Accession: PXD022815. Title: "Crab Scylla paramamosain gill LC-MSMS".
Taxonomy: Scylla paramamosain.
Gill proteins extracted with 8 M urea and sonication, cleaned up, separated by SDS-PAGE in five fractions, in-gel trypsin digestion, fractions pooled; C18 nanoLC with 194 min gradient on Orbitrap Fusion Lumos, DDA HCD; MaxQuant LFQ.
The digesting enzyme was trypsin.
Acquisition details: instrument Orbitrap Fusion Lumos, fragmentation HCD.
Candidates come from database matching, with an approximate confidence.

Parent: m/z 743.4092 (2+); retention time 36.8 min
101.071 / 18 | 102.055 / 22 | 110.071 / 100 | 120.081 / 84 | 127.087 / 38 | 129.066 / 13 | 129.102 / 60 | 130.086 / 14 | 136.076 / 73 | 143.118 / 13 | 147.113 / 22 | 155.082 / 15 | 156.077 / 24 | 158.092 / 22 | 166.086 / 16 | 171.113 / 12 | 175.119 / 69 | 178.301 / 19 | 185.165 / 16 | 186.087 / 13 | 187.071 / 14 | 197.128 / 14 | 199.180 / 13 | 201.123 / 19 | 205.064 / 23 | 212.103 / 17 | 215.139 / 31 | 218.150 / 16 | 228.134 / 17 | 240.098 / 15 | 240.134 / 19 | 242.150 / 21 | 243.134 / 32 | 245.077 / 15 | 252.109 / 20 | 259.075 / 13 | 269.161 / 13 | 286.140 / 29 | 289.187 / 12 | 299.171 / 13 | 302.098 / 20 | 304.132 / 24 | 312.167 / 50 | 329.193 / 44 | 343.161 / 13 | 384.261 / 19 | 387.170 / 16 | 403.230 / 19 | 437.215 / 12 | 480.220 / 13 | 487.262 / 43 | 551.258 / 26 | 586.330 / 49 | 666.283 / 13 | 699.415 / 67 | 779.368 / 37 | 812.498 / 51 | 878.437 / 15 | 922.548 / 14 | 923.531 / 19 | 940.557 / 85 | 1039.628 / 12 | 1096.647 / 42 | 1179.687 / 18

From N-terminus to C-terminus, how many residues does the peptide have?
Residues: 14.

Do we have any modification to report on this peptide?
Yes (oxidation on M3).

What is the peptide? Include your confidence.
LEM[Oxidation]GVQIIVGTPGR (prob. 99%)

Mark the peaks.
175.119 y1, 329.193 y3, 487.262 y5, 586.330 y6, 699.415 y7, 812.498 y8, 940.557 y9, 1039.628 y10, 1096.647 y11, 243.134 b2, 158.092 y1-NH3, 312.167 y3-NH3, 922.548 y9-H2O, 923.531 y9-NH3, 1179.687 y12-CH4SO, 215.139 a2, 304.132 internal M[Oxidation]GV, 101.071 immonium Q, 102.055 immonium E

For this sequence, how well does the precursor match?
Compared with the calculated m/z (743.4083), the error amounts to +1.2 ppm.